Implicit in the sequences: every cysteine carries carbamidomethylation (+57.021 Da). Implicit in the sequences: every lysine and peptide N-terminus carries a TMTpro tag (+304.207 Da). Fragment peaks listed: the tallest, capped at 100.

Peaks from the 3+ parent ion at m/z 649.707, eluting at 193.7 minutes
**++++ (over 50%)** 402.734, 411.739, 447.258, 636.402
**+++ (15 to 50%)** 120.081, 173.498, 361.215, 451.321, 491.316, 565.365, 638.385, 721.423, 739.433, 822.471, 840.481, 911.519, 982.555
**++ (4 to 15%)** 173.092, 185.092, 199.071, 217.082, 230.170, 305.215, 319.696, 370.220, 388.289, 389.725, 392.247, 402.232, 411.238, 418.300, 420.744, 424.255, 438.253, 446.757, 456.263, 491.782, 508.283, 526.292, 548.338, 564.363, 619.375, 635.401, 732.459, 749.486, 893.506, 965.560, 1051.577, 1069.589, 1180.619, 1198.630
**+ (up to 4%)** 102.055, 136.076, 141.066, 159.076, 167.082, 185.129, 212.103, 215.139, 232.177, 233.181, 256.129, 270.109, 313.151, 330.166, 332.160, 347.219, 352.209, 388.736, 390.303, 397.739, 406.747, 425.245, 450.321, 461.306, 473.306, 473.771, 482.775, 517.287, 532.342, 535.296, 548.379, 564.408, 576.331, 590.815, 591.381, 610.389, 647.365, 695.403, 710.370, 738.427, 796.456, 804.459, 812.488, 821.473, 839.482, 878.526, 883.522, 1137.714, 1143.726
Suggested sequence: SVFTTAASELANK (0.99)
Monoisotopic mass: 1946.0970 Da
Share of listed intensity explained: 48%
Protein: E3 SUMO-protein ligase RanBP2 (Ranbp2, Q9ERU9)
Species: Mus musculus
Order taken from the database: none
Explained peaks: 451.321 y1, 565.365 y2, 636.402 y3, 749.486 y4, 878.526 y5, 965.560 y6, 392.247 b1, 491.316 b2, 638.385 b3, 739.433 b4, 840.481 b5, 911.519 b6, 982.555 b7, 1069.589 b8, 1198.630 b9, 548.338 y2-NH3, 619.375 y3-NH3, 732.459 y4-NH3, 473.306 b2-H2O, 721.423 b4-H2O, 822.471 b5-H2O, 893.506 b6-H2O, 1051.577 b8-H2O, 1180.619 b9-H2O, 610.389 a3, 812.488 a5, 883.522 a6, 141.066 internal AS-H2O, 159.076 internal AS, 173.092 internal TA, 185.129 internal LA, 199.071 internal SE-H2O, 217.082 internal SE, 330.166 internal SEL, 102.055 imm. E, 120.081 imm. F, 305.215 intact tag

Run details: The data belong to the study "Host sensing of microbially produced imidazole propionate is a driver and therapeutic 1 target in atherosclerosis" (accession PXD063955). Organism: Mus musculus. Peptides were generated by digestion with trypsin. Acquired on Orbitrap Fusion with HCD.